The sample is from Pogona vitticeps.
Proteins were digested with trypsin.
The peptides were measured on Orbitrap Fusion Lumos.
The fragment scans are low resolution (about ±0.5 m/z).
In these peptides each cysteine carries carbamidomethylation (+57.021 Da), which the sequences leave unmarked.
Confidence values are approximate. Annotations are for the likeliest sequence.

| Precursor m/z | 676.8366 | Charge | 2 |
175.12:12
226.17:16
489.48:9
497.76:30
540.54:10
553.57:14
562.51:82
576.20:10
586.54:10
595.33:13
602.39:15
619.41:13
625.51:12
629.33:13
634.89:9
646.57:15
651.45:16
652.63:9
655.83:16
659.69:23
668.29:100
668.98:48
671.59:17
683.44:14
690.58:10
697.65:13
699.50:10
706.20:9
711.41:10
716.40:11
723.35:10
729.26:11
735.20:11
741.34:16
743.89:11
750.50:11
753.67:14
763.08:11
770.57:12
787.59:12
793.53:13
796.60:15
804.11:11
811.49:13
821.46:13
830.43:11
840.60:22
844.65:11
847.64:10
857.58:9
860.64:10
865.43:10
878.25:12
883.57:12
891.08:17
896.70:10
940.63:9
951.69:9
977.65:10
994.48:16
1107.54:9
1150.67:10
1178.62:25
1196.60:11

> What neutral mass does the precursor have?
1351.659 Da, i.e. (m/z − 1.00728) × 2.

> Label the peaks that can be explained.
y1+ = 175.12, y5+ = 602.39, y7+ = 857.58, y9++ = 562.51, b5+ = 595.33, b7+ = 865.43, b8+ = 994.48, b9+ = 1107.54, b10+ = 1178.62, y8++ or b8++ = 497.76, precursor-H2O++ = 668.29

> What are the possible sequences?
{"NDEHVRNELAR": "99%"}

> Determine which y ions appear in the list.
y1, y5, y7 and y9.

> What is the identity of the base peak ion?
The signal at m/z 668.29 corresponds to precursor-H2O++, namely the whole peptide after loss of water.

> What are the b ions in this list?
b5, b7, b8, b9 and b10.

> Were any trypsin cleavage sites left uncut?
The enzyme failed to cut after R6, giving a count of 1.